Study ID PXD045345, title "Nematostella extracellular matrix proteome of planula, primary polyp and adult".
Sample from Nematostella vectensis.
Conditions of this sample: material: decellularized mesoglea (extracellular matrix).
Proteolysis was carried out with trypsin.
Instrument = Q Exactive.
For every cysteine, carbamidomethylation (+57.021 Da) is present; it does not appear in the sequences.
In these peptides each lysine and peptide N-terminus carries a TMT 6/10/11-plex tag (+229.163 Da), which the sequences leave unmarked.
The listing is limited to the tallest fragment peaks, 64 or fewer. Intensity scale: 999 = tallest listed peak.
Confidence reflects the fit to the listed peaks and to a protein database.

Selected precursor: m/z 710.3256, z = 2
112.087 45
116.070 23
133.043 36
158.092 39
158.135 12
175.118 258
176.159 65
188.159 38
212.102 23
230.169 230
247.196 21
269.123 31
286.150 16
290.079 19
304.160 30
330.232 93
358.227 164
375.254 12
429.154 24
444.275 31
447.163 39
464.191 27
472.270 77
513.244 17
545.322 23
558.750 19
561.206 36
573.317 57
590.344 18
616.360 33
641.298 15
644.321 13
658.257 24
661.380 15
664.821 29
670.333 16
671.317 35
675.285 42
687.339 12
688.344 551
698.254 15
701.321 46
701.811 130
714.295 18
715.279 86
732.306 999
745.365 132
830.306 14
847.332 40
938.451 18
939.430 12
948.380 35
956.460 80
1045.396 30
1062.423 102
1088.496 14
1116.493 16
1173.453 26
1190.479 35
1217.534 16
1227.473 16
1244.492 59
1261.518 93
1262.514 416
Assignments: y1 at 175.118; y2 at 304.160; y3 at 464.191; y5 at 675.285; y6 at 732.306; y7 at 847.332; y8 at 948.380; y9 at 1062.423; b1 at 358.227; b2 at 472.270; b3 at 573.317; b4 at 688.344; b5 at 745.365; b7 at 956.460; b8 at 1116.493; y1-NH3 at 158.092; y2-H2O at 286.150; y3-NH3 at 447.163; y4-NH3 at 561.206; y5-NH3 at 658.257; y6-H2O at 714.295; y6-NH3 at 715.279; y7-NH3 at 830.306; y9-NH3 at 1045.396; b4-H2O at 670.333; b4-NH3 at 671.317; b7-H2O at 938.451; b7-NH3 at 939.430; a1 at 330.232; a2 at 444.275; a3 at 545.322; a8 at 1088.496; p-H2O(2+) at 701.321; p-NH3(2+) at 701.811; int. PN at 212.102; int. GPN at 269.123; int. CE at 290.079; int. GPNC at 429.154; imm R-NH3 at 112.087; imm C(cam) at 133.043; whole tag at 230.169
Best candidate: QNTDGPNCER, 99%
Modified residues: only the fixed ones
Monoisotopic mass: 1418.6411 Da
Share of listed intensity explained: 79%
Bonds covered: 8 of 9
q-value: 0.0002
Stretches of unproven order: P6-N7